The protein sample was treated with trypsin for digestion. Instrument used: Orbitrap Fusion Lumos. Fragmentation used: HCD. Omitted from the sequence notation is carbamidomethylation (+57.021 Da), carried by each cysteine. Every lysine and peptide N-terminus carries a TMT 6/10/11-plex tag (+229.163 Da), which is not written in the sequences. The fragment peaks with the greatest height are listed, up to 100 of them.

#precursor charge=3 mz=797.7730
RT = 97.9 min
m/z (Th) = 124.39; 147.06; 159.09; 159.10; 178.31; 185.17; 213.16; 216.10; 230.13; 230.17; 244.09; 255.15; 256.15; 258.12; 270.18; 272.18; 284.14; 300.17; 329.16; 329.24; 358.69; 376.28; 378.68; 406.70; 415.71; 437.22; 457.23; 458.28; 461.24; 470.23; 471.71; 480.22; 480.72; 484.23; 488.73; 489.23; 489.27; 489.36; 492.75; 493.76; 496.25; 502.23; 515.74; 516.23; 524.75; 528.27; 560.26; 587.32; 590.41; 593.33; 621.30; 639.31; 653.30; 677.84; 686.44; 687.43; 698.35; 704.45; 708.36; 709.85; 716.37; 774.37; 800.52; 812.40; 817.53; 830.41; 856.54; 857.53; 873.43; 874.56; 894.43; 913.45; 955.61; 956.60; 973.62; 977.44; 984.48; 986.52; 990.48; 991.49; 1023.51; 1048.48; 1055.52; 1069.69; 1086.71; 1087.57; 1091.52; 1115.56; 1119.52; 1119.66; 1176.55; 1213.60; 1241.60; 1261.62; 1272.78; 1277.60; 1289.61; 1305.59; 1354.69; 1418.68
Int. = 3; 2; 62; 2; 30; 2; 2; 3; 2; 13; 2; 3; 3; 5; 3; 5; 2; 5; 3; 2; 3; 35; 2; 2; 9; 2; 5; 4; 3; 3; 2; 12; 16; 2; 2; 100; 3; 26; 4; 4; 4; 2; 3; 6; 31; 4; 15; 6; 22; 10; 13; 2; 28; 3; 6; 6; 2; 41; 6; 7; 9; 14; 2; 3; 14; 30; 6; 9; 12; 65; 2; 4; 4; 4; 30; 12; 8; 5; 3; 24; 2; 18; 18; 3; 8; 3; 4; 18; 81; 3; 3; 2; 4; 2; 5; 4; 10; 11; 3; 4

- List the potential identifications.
  VEEENM[Oxidation]AAWLVGINTLK [99%]

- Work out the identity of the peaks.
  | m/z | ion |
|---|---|
| 159.09 | imm. W |
| 185.17 | internal LV-CO |
| 213.16 | internal LV |
| 216.10 | internal NT |
| 230.13 | internal AW-CO |
| 230.17 | cleaved tag |
| 244.09 | internal EN |
| 258.12 | internal AW |
| 270.18 | internal LVG |
| 272.18 | internal WL-CO |
| 300.17 | internal WL |
| 329.16 | internal AAW |
| 329.24 | b1 |
| 376.28 | y1 |
| 458.28 | b2 |
| 489.36 | y2 |
| 587.32 | b3 |
| 590.41 | y3 |
| 686.44 | y4-H2O |
| 687.43 | y4-NH3 |
| 698.35 | b4-H2O |
| 704.45 | y4 |
| 716.37 | b4 |
| 800.52 | y5-NH3 |
| 812.40 | b5-H2O |
| 817.53 | y5 |
| 830.41 | b5 |
| 856.54 | y6-H2O |
| 857.53 | y6-NH3 |
| 874.56 | y6 |
| 913.45 | b6-CH4SO |
| 955.61 | y7-H2O |
| 956.60 | y7-NH3 |
| 973.62 | y7 |
| 977.44 | b6 |
| 984.48 | b7-CH4SO |
| 1048.48 | b7 |
| 1055.52 | b8-CH4SO |
| 1069.69 | y8-NH3 |
| 1086.71 | y8 |
| 1091.52 | a8 |
| 1119.52 | b8 |
| 1241.60 | b9-CH4SO |
| 1272.78 | y9 |
| 1277.60 | a9 |
| 1305.59 | b9 |
| 1354.69 | b10-CH4SO |
| 1418.68 | b10 |

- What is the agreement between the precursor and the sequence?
  Calculation gives m/z 797.7713, hence an error of +2.1 ppm.